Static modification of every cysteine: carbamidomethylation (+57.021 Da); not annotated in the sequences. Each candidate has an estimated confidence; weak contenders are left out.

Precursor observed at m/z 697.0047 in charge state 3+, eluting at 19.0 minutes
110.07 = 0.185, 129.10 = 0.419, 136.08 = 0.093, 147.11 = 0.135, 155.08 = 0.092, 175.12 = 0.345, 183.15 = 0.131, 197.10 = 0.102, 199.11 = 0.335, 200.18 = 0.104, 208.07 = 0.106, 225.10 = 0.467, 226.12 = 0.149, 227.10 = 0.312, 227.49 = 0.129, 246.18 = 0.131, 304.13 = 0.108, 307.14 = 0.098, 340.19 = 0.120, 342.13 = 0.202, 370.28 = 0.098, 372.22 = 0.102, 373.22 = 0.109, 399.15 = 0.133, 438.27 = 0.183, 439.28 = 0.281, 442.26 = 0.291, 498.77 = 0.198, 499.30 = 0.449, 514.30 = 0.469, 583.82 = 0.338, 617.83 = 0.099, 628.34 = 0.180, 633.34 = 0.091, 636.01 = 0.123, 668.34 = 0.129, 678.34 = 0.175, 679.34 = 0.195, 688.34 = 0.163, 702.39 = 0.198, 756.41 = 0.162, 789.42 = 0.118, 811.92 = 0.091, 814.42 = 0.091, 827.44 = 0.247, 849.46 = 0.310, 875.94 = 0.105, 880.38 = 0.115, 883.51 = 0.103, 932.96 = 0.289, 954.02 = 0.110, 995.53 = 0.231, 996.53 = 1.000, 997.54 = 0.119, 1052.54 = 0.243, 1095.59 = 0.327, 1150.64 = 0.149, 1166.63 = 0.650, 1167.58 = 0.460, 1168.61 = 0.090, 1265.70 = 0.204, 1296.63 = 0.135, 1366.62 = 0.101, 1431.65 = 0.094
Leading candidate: SHNQMQEHVDLRDPNIR
Certainty: very likely
Mods: none; Molecular formula: C85H137N31O29S; Mass error: +0.2 ppm; Share of listed intensity explained: 18%; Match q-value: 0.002; Source protein: Collagen alpha-1(VI) chain (COL6A1, E1BI98); Organism: Bos taurus; Observed mass: 2087.992 Da; Cleavage: one end was not made by the enzyme; Residues the ladder does not order: S1-H2, Q4-E7, H8-D10, L11-D13, P14-I16
Fragment matches: immonium H 110.07, y1 175.12, a2 197.10, b2 225.10, y7^2 442.26, y4 499.30, y10^2 617.83, y14^2 875.94, y7 883.51, y15^2 932.96

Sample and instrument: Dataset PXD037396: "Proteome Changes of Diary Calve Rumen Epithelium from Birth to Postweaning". Source organism: Bos taurus. Sample conditions: strain: Holstein; material: rumen epithelium. Digestion enzyme: trypsin. Instrument used: Q Exactive HF. Fragmentation used: HCD.